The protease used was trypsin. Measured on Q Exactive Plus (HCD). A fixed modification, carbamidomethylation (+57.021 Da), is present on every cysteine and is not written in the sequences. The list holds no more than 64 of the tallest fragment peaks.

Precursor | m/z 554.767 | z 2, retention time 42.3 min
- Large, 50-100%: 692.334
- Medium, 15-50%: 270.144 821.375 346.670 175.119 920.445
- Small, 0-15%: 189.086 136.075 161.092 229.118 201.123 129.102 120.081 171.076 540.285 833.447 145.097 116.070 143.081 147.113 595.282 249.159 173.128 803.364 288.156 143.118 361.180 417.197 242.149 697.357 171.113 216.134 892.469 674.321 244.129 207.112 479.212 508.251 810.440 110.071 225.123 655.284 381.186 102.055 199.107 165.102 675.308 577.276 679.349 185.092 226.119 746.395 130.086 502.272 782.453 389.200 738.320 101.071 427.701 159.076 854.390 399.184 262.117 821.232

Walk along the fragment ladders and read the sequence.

The precursor ion at m/z 554.767 carries charge 2+, so its neutral mass is 1107.519 Da.

Here is the y series, read from the C-terminus and starting from water plus a proton (19.018):
y1 175.119: +156.101 = R
y? 361.180: +186.061 = a gap that may be W, or A + D, or E + G (this step gives no order)
y? 508.251: +147.071 = F
y? 595.282: +87.031 = S
y? 692.334: +97.052 = P
y? 821.375: +129.041 = E
y? 920.445: +99.070 = V
Last y ion to MH+: 188.08 = a gap that may be G + M, or S + T (this step gives no order)

b ladder from the N-terminus, baseline proton = 1.007:
b2 189.086: +188.079 = a gap that may be G + M, or S + T (this step gives no order)
b3 288.156: +99.070 = V
b4 417.197: +129.041 = E

From these steps alone: {188.079}VEPSF{186.061}R.

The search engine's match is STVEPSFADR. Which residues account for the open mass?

188.079: ST, 188.080 by calculation
186.061: AD, 186.064 by calculation
The whole peptide comes to 1107.520 Da, against 1107.519 measured.

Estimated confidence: firm, 99%
Peak identities:
immonium E 102.06
immonium F 120.08
a2 161.09
b2-H2O 171.08
internal-TV-CO 173.13
y1 175.12
internal-PS 185.09
b2 189.09
internal-TV 201.12
internal-VE 229.12
b3-H2O 270.14
b3 288.16
y6²⁺ 346.67
y3 361.18
a4 389.20
b4-H2O 399.18
b4 417.20
y4 508.25
y5-H2O 577.28
y5 595.28
y6-H2O 674.32
y6-NH3 675.31
y6 692.33
y7-H2O 803.36
y7 821.38
y8 920.45